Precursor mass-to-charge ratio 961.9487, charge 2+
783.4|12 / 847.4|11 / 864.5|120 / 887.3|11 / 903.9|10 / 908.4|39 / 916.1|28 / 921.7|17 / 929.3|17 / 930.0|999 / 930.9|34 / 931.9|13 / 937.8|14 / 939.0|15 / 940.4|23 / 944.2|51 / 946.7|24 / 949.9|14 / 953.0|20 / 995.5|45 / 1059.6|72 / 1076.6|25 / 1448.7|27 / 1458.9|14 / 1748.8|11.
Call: (tmt)-GSTPQM(ox)PDWYNPER - 90%
Mods: a TMT 6/10/11-plex tag on the N-terminus and oxidation on M6; Calculated mass: 1921.8832 Da; Bond coverage: 4 of 13; Precursor neutral mass: 1921.883 Da
Fragment matches: {"864.5": "y6", "1076.6": "y8 +PD", "1448.7": "y11 +PQM(ox)", "1059.6": "b8", "1748.8": "b13", "953.0": "precursor-H2O++"}

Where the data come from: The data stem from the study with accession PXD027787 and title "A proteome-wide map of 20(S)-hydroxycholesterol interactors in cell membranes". The sample analysed here came from Mus musculus. Recorded for this sample: strain: NIH3T3; material: cell lysate; extract: biotinylated 20(S)-hydroxycholesterol probe pulldown; method: TMT6plex labelling, real-time search. The protease used was trypsin. Fragmentation technique: CID. Expect fragment mass errors of up to 0.5 m/z.